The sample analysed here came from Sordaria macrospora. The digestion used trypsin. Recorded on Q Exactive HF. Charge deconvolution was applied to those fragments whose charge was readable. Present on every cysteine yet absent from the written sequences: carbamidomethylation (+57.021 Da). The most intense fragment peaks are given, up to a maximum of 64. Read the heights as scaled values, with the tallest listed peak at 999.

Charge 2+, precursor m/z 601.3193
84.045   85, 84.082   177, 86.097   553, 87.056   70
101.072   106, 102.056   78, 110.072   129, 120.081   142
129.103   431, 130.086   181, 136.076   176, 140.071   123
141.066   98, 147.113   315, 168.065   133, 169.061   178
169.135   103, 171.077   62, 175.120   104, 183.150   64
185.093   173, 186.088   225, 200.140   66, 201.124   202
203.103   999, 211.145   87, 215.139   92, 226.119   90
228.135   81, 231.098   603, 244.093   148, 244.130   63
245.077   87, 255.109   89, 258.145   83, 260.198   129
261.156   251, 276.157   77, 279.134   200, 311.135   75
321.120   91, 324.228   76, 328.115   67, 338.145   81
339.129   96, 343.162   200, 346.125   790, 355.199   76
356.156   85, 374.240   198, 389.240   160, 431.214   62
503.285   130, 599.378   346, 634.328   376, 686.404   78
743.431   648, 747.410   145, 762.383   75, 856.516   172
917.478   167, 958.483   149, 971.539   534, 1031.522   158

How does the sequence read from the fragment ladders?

The precursor appears at m/z 601.3193 with charge 2+; its neutral mass is 1200.624 Da.

The y series is read from the C-terminus and starts from water plus a proton (19.018):
y1 147.113: +128.095 = K
y2 276.157: +129.044 = E
y3 389.240: +113.083 = L/I
y5 599.378: +210.138 = a mass that would fit L/I + P
y6 686.404: +87.026 = S
y7 743.431: +57.027 = G
y8 856.516: +113.085 = L/I
y9 971.539: +115.023 = D
From the last y ion to the intact peptide (MH+): 230.09 = a mass that would fit E + T, or M + V

b fragments, read from the N-terminus, starting with one proton (1.007):
b2 231.098: +230.091 = a mass that would fit E + T, or M + V
b3 346.125: +115.027 = D

So far the sequence reads {230.091}DLGS{210.138}LEK, with masses in place of the unread parts. I and L are not distinguished.

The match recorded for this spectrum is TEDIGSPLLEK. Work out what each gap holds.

230.091 Da is TE, whose residues add up to 230.090.
210.138 Da is PL, whose residues add up to 210.137.
Calculated mass 1200.624 Da; observed 1200.624 Da.

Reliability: firm
Labelled peaks:
mz,ion
84.045,imm E-H2O
84.082,imm K-NH3
86.097,imm L/I
102.056,imm E
129.103,y1-H2O
130.086,y1-NH3
147.113,y1
183.150,internal PL-CO
185.093,internal SP
203.103,a2
211.145,internal PL
231.098,b2
245.077,internal ED
258.145,y2-H2O
276.157,y2
324.228,internal PLL
328.115,b3-H2O
346.125,b3
355.199,internal IGSP
389.240,y3
599.378,y5
686.404,y6
743.431,y7
856.516,y8
971.539,y9